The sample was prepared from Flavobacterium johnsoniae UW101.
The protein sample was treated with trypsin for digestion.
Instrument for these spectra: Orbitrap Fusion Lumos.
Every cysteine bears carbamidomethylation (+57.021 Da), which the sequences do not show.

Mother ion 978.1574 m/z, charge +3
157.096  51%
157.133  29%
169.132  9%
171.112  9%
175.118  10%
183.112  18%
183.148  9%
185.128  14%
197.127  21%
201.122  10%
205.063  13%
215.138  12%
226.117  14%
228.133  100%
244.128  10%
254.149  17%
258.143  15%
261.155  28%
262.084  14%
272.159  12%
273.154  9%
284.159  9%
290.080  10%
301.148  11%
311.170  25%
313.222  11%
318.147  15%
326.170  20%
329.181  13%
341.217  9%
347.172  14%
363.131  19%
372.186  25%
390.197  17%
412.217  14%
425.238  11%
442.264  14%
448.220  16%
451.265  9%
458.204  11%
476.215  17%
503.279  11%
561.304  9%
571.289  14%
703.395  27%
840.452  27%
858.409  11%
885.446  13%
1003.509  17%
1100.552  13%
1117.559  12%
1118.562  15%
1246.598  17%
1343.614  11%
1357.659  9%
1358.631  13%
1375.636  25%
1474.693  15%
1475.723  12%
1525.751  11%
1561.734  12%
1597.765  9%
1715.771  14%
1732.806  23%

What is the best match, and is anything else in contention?
1. GVAITGM[Oxidation]GIISAIGNSVEENYHSLIENK | 99%

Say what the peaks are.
[(157.096, "b2"), (157.133, "internal AI-28"), (171.112, "internal VA"), (183.112, "internal IS-18"), (185.128, "internal AI"), (197.127, "internal IT-18"), (201.122, "internal IS"), (205.063, "internal GM[Oxidation]"), (215.138, "internal IT"), (228.133, "b3"), (244.128, "y2-17"), (254.149, "internal ITG-18"), (261.155, "y2"), (262.084, "internal GM[Oxidation]G"), (272.159, "internal ITG"), (301.148, "internal NSV"), (313.222, "a4"), (318.147, "internal M[Oxidation]GI"), (329.181, "internal SAIG"), (341.217, "b4"), (363.131, "internal TGM[Oxidation]G"), (372.186, "y3-18"), (390.197, "y3"), (412.217, "y7-17^2"), (442.264, "b5"), (451.265, "internal HSLI"), (503.279, "y4"), (703.395, "y6"), (840.452, "y7"), (1003.509, "y8"), (1117.559, "y9"), (1118.562, "y9 iso1"), (1246.598, "y10"), (1375.636, "y11"), (1561.734, "y13"), (1715.771, "y15-17"), (1732.806, "y15")]

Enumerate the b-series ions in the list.
b2, b3, b4 and b5.

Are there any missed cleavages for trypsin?
Count: 0.

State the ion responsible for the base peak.
At m/z 228.133 the ion is b3, which denotes the first 3 residues (GVA), charge 1+.

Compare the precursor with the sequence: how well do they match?
-4.9 ppm, based on a calculated m/z of 978.1622.